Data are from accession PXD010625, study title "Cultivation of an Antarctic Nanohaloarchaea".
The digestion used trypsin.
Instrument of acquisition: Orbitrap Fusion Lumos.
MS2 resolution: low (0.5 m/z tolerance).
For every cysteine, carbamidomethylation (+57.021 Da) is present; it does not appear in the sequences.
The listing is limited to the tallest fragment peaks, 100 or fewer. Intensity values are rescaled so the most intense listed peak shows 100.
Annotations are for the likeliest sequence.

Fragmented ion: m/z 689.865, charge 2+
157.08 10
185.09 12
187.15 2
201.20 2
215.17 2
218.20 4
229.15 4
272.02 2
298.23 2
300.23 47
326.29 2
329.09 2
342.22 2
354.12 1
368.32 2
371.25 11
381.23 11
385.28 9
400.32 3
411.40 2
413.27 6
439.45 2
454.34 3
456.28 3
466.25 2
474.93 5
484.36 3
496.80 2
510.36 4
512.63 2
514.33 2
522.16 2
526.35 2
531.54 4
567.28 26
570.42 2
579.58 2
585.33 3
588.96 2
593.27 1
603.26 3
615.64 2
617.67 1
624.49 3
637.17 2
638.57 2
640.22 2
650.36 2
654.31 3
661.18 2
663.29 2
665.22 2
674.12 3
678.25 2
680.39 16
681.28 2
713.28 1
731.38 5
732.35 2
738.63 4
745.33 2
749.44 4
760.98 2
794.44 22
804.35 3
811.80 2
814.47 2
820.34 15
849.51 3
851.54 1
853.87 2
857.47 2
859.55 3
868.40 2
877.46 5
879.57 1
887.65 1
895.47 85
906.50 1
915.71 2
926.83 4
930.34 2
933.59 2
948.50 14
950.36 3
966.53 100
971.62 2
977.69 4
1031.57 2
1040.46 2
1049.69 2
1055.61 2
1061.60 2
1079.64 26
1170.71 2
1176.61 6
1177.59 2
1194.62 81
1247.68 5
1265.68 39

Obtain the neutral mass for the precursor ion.
Taking the proton mass 1.00728 off the m/z and then multiplying by 2 gives 1377.715 Da.

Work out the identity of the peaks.
966.53	y9+
895.47	y8+
1194.62	y11+
300.23	b3+
1265.68	y12+
1079.64	y10+
567.28	y5+
794.44	y7+
680.39	y6+
948.50	y9-H2O+
185.09	b2+
381.23	y3+
157.08	a2+
385.28	a4+
413.27	b4+
1176.61	y11-H2O+
877.46	y8-H2O+
1247.68	y12-H2O+
218.20	y2+
510.36	y4+
484.36	b5+
585.33	b6+
456.28	a5+
681.28	y6+ iso1
201.20	y2-NH3+
663.29	y6-NH3+

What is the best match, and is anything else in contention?
IADLATNLGEYAK
Confidence: secure, 99%

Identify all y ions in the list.
y2, y3, y4, y5, y6, y7, y8, y9, y10, y11 and y12.

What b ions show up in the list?
b2, b3, b4, b5 and b6.

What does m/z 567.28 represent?
The signal at m/z 567.28 corresponds to y5+, namely the last 5 residues (GEYAK), charge 1+.